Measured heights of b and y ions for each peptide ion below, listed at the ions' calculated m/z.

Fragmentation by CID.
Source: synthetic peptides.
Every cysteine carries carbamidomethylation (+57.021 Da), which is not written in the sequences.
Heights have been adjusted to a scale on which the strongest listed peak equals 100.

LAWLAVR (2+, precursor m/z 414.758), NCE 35
175.119 3 y1
185.128 31 b2
274.187 9 y2
322.698 54 y5++
345.224 38 y3
358.216 1 y6++
371.208 21 b3
458.309 30 y4
484.292 16 b4
555.329 6 b5
644.388 100 y5
654.397 3 b6
715.425 7 y6

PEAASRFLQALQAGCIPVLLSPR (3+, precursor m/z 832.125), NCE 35
236.648 1 y4++
272.172 3 y2
293.190 1 y5++
298.140 3 b3
359.204 18 y3
369.177 3 b4
380.193 1 b7++
391.250 3 y7++
456.209 3 b5
472.288 7 y4
500.764 8 b9++
527.807 7 y9++
556.318 4 y10++
585.372 13 y5
592.825 10 b11++
612.310 5 b6
655.866 11 y12++
656.854 21 b12++
684.440 11 y6
692.373 36 b13++
712.408 23 y13++
720.883 29 b14++
747.927 13 y14++
759.378 15 b7
781.493 100 y7
800.899 41 b15++
811.956 36 y15++
857.441 43 b16++
868.498 7 y16++
872.462 7 b8
894.577 17 y8
905.967 5 b17++
955.501 14 b18++
1000.521 12 b9
1012.043 12 b19++
1054.608 29 y9
1063.599 16 y19++
1068.585 57 b20++
1071.558 13 b10
1099.117 7 y20++
1111.629 41 y10
1134.636 9 y21++
1160.628 8 b22++
1182.666 23 y11
1184.642 13 b11
1199.157 4 y22++
1310.725 9 y12
1312.701 4 b12
1383.738 4 b13
1423.809 2 y13
1440.759 2 b14
1494.846 1 y14
1600.790 1 b15
1622.905 1 y15
1713.874 1 b16

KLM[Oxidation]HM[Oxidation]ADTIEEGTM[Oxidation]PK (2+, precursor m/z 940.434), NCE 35
391.201 2 y3
492.249 2 y4
549.270 8 y5
568.761 1 y10++
673.316 1 b5
678.313 5 y6
744.353 5 b6
745.337 1 b13++
746.326 3 y13++
807.355 4 y7
818.854 4 b14++
819.844 3 y14++
859.380 9 b7
867.381 9 b15++
876.386 100 y15++
1021.487 17 y9
1073.512 3 b9
1136.514 5 y10
1202.554 7 b10
1207.551 8 y11
1331.597 6 b11
1354.587 6 y12
1489.666 2 b13
1491.645 4 y13
1636.702 7 b14

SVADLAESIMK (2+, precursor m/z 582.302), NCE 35
187.108 22 b2
258.145 6 b3
278.153 9 y2
304.160 1 y5++
373.172 9 b4
391.237 7 y3
396.220 1 y7++
478.269 26 y4
486.256 26 b5
489.252 12 y9++
557.293 15 b6
607.312 35 y5
678.349 69 y6
686.336 11 b7
773.368 5 b8
791.433 17 y7
886.452 4 b9
906.460 23 y8
977.497 100 y9
1017.492 8 b10
1076.566 1 y10

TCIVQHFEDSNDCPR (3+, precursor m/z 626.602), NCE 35
262.086 10 b2
272.172 3 y2
274.118 1 y4++
331.140 1 y5++
370.181 1 b6++
374.656 1 y6++
375.170 6 b3
432.169 9 y7++
432.202 9 y3
443.716 2 b7++
474.238 2 b4
496.691 2 y8++
508.237 7 b8++
547.229 6 y4
565.750 7 b9++
570.225 3 y9++
602.297 9 b5
609.266 17 b10++
638.754 6 y10++
661.272 5 y5
666.288 2 b11++
702.784 8 y11++
723.801 4 b12++
739.356 4 b6
748.304 6 y6
752.318 44 y12++
803.817 2 b13++
808.860 100 y13++
863.331 9 y7
886.424 1 b7
888.875 2 y14++
992.374 4 y8
1015.467 3 b8
1130.494 1 b9
1139.442 2 y9
1217.526 1 b10
1276.501 1 y10
1331.568 1 b11

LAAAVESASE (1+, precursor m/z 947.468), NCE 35
306.130 2 y3
327.203 3 b4
393.162 1 y4
426.271 7 b5
522.204 10 y5
555.314 22 b6
621.273 11 y6
642.346 27 b7
692.310 7 y7
713.383 100 b8
763.347 12 y8
800.415 52 b9
834.384 1 y9

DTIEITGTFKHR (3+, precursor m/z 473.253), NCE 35
156.593 1 y2++
175.119 1 y1
217.082 9 b2
220.640 1 y3++
294.174 1 y4++
312.178 16 y2
330.166 2 b3
344.698 1 y5++
373.209 5 y6++
423.733 11 y7++
440.273 1 y3
459.209 3 b4
480.275 12 y8++
544.796 100 y9++
572.293 1 b5
587.341 1 y4
601.338 59 y10++
622.320 1 b11++
651.862 1 y11++
673.340 1 b6
688.389 1 y5
730.362 1 b7
745.410 1 y6
846.458 1 y7
978.478 1 b9
1106.573 1 b10

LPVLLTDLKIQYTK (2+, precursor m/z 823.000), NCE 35
248.160 3 y2
310.213 25 b3
411.224 12 y3
423.297 26 b4
447.276 1 y7++
497.321 1 b9++
504.790 1 y8++
536.381 14 b5
539.282 13 y4
555.314 3 y9++
611.856 7 y10++
637.428 5 b6
652.366 28 y5
668.398 32 y11++
699.424 3 b12++
717.932 16 y12++
749.948 3 b13++
752.455 25 b7
766.458 45 y13++
780.461 26 y6
865.539 11 b8
893.545 38 y7
993.634 10 b9
1008.572 37 y8
1106.718 19 b10
1109.620 100 y9
1222.704 54 y10
1234.777 16 b11
1335.788 23 y11
1397.840 9 b12
1434.857 11 y12
1498.888 5 b13
1531.909 1 y13

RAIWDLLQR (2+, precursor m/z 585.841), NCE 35
175.119 3 y1
228.146 1 b2
303.178 2 y2
321.672 1 b5++
322.690 1 y5++
341.230 1 b3
378.214 1 b6++
415.730 1 y6++
416.262 2 y3
434.756 1 b7++
472.272 1 y7++
507.790 1 y8++
527.309 4 b4
529.346 100 y4
642.336 96 b5
644.373 6 y5
755.420 12 b6
830.452 5 y6
868.504 14 b7
943.536 5 y7
996.562 17 b8
1014.573 12 y8

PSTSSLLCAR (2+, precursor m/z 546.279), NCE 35
175.119 5 y1
185.092 17 b2
246.156 9 y2
286.140 9 b3
360.197 6 y6++
373.172 12 b4
406.187 55 y3
454.237 12 y8++
460.204 16 b5
497.753 24 y9++
519.271 100 y4
573.288 20 b6
632.355 49 y5
686.372 16 b7
719.387 83 y6
806.419 56 y7
846.403 10 b8
907.467 81 y8
917.440 10 b9
994.499 50 y9

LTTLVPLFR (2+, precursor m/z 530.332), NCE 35
175.119 11 y1
215.139 36 b2
266.666 1 y4++
316.187 9 b3
316.200 9 y5++
322.187 7 y2
372.742 1 y6++
423.266 28 y7++
429.271 38 b4
435.271 5 y3
473.790 5 y8++
532.324 4 y4
625.392 2 b6
631.393 100 y5
738.476 1 b7
744.477 27 y6
845.524 96 y7
885.544 2 b8
946.572 3 y8

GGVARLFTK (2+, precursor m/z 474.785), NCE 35
147.113 17 y1
214.119 9 b3
221.132 1 b5++
248.160 35 y2
254.660 1 y4++
277.674 1 b6++
285.156 3 b4
332.711 1 y5++
351.208 2 b7++
368.229 19 y6++
395.229 17 y3
401.732 4 b8++
417.763 35 y7++
441.257 25 b5
446.274 25 y8++
508.313 12 y4
554.341 25 b6
664.414 15 y5
701.409 100 b7
735.451 36 y6
802.457 78 b8
834.520 3 y7
891.541 1 y8

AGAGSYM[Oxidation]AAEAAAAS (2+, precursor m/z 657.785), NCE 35
200.103 4 b3
248.124 13 y3
257.124 7 b4
319.161 18 y4
344.156 2 b5
390.198 34 y5
507.220 67 b6
519.241 55 y6
590.278 41 y7
661.315 2 y8
725.292 64 b8
796.329 56 b9
808.351 92 y9
925.372 79 b10
971.414 10 y10
996.409 48 b11
1058.446 9 y11
1067.446 98 b12
1115.467 4 y12
1138.483 100 b13
1186.505 1 y13
1209.521 10 b14

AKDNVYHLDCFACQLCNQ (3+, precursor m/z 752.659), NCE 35
215.108 1 b4++
261.119 2 y2
315.166 5 b3
346.174 2 b6++
414.704 4 b7++
421.150 7 y3
429.209 5 b4
471.246 6 b8++
528.278 13 b5
528.759 13 b9++
534.234 9 y4
608.774 14 b10++
662.293 17 y5
682.309 36 b11++
691.341 32 b6
717.827 48 b12++
783.318 2 y12++
797.842 27 b13++
822.323 9 y6
828.400 5 b7
861.872 29 b14++
864.850 5 y13++
893.360 7 y7
914.384 5 y14++
918.414 100 b15++
941.484 7 b8
971.406 6 y15++
998.429 76 b16++
1028.919 5 y16++
1040.429 7 y8
1055.451 21 b17++
1200.459 2 y9
1216.542 3 b10
1315.486 1 y10
1363.610 1 b11
1434.647 1 b12
1594.678 1 b13